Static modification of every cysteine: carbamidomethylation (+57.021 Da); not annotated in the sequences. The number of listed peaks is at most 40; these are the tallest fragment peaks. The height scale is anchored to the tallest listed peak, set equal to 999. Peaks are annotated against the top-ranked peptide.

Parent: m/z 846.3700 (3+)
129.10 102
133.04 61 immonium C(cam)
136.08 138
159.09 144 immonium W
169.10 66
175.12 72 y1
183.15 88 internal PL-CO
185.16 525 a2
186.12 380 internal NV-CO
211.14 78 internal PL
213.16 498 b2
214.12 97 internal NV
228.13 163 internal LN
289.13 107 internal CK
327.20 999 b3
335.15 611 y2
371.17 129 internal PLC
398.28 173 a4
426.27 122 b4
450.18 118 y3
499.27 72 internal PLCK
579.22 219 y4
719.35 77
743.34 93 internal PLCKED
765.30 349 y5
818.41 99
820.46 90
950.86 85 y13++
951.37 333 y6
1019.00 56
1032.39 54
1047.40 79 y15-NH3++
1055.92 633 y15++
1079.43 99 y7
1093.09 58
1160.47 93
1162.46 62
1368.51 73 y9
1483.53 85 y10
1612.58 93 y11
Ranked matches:
- VLNVPLCKEDCEQWWEDCR at M+1 (90%)
Chemical formula: C108H162N30O35S3 | Calculated mass: 2535.0981 Da | Intensity explained: 88% | Organism: Homo sapiens | Precursor neutral mass: 2536.088 Da (M+1 peak) | Stretches of unproven order: V1-L2, P5-L6, C7-K8, C11-E12

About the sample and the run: The sample analysed here came from Homo sapiens. Sample conditions: material: urine; clinical group: healthy; extract: protein fraction (ultrafiltration retentate, digested); fraction: fraction 6; method: LC-MS/MS, Q Exactive. Fragmentation: HCD.